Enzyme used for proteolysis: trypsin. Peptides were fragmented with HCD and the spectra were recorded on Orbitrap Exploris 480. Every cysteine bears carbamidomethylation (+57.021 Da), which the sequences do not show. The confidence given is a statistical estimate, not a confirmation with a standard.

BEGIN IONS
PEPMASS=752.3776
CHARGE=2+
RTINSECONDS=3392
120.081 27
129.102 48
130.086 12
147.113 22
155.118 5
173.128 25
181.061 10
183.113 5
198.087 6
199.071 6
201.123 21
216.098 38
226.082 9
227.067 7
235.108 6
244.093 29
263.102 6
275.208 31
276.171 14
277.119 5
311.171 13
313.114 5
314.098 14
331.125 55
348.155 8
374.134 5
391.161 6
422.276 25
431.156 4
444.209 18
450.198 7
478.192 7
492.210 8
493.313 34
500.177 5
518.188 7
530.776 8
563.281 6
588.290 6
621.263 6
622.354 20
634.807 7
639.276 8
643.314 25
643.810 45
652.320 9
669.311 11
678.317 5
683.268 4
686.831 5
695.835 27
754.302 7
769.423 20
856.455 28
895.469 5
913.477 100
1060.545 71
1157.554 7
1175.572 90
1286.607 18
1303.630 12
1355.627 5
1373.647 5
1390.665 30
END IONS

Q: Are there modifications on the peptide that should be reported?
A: No.

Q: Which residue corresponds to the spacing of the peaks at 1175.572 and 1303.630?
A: The gap amounts to 128.058; the matching residue is glutamine (Q) at residue mass 128.059.

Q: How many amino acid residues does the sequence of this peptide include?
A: The peptide has 13 residues.

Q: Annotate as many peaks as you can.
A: [(147.113, "y1 +K"), (275.208, "y2 +K"), (422.276, "y3 +F"), (493.313, "y4 +A"), (622.354, "y5 +E"), (769.423, "y6 +F"), (856.455, "y7 +S"), (913.477, "y8 +G"), (1060.545, "y9 +F"), (530.776, "y9++"), (1175.572, "y10 +D"), (588.290, "y10++"), (1303.630, "y11 +Q"), (652.320, "y11++"), (1390.665, "y12 +S"), (695.835, "y12++"), (201.123, "b2 +IS"), (444.209, "b4 +QD"), (129.102, "y1-H2O"), (130.086, "y1-NH3"), (895.469, "y8-H2O"), (1157.554, "y10-H2O"), (1286.607, "y11-NH3"), (643.314, "y11-H2O++"), (643.810, "y11-NH3++"), (1373.647, "y12-NH3"), (686.831, "y12-H2O++"), (183.113, "b2-H2O"), (311.171, "b3-H2O"), (173.128, "a2"), (198.087, "internal-SQ-H2O"), (216.098, "internal-SQ"), (235.108, "internal-SF"), (244.093, "internal-QD"), (263.102, "internal-DF"), (276.171, "internal-FK"), (277.119, "internal-FE"), (313.114, "internal-SQD-H2O"), (331.125, "internal-SQD"), (348.155, "internal-FEA"), (391.161, "internal-QDF"), (478.192, "internal-SQDF"), (120.081, "Imm-F")]

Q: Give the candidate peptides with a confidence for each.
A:
#1 ISQDFGSFEAFKK - near certain, 99%

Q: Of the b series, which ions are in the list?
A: b2 and b4.